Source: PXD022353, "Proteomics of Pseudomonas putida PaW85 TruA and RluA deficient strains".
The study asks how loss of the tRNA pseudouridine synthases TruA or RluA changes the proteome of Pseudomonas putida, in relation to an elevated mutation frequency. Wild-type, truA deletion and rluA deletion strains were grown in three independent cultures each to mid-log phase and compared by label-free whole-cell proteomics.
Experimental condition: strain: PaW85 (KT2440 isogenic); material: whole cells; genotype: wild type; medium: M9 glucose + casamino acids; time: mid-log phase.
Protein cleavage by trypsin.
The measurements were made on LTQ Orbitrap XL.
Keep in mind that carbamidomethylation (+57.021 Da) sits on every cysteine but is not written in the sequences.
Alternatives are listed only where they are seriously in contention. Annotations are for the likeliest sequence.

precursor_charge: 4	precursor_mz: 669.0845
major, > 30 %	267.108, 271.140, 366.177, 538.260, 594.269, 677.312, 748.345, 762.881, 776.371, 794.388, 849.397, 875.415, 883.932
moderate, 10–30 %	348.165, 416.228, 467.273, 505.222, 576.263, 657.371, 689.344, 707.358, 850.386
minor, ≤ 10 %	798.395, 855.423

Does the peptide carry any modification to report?
No, nothing to report.

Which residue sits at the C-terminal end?
R, arginine.

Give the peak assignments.
b2+ at 267.11; b3-H2O+ at 348.17; b3+ at 366.18; y7++ at 467.27; b5-H2O+ at 576.26; b5+ at 594.27; y11++ at 689.34; b6+ at 707.36; y12++ at 762.88; b7-H2O+ at 776.37; b7+ at 794.39; y13++ at 798.40; y14++ at 855.42; y15-NH3++ at 875.42; y15++ at 883.93

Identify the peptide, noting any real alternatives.
HEVPMLSLGNAFEEADLREFGRR, 99%